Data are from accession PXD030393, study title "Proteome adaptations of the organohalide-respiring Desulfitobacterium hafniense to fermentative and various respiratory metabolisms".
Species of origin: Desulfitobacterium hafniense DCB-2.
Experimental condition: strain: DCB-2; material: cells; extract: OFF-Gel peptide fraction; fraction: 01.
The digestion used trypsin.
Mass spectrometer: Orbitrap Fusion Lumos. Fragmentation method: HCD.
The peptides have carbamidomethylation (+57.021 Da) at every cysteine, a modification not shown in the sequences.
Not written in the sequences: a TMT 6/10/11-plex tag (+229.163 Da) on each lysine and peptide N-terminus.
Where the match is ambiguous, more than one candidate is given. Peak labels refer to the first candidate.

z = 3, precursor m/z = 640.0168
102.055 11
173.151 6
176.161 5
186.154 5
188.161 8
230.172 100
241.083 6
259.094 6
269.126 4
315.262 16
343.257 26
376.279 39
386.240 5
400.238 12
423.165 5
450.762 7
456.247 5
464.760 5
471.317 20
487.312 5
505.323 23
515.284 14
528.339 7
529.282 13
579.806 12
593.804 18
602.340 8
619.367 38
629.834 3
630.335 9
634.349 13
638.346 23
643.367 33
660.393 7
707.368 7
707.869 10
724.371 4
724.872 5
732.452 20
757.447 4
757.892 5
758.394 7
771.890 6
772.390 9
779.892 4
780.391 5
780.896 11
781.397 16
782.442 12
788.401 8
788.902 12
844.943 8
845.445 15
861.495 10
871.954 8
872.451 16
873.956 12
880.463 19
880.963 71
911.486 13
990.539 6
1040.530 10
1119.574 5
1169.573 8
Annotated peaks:
376.279	y1 +K
505.323	y2 +E
619.367	y3 +N
732.452	y4 +L
861.495	y5 +E
990.539	y6 +E
1119.574	y7 +E
638.346	y8^2 +R
724.371	y10^2 +GD
788.401	y11^2 +Q
343.257	b1 +L
471.317	b2 +Q
528.339	b3 +G
643.367	b4 +D
400.238	b5^2 +R
464.760	b6^2 +E
529.282	b7^2 +E
593.804	b8^2 +E
707.368	b10^2 +LN
771.890	b11^2 +E
487.312	y2-H2O
602.340	y3-NH3
629.834	y8-NH3^2
779.892	y11-NH3^2
782.442	b5-NH3
911.486	b6-NH3
456.247	b6-NH3^2
1040.530	b7-NH3
1169.573	b8-NH3
315.262	a1
634.349	p-NH3^3
241.083	EE-H2O internal
259.094	EE internal
102.055	immonium E
230.172	whole tag
707.869	b10^2 isotope
724.872	y10^2 isotope
772.390	b11^2 isotope
780.391	y11-NH3^2 isotope
788.902	y11^2 isotope
Ranked matches:
- LQGDREEELNEK (confidence 99%)
Molecular formula: C75[13C]8H138N20[15N]2O29 | Calculated mass: 1917.0209 Da | Explained intensity: 68% | Bonds covered: 11 of 11 | From protein: Pyruvate, phosphate dikinase (Dhaf_4251, B8FUI7) | Observed mass: 1917.029 Da | Order not shown by the fragments: none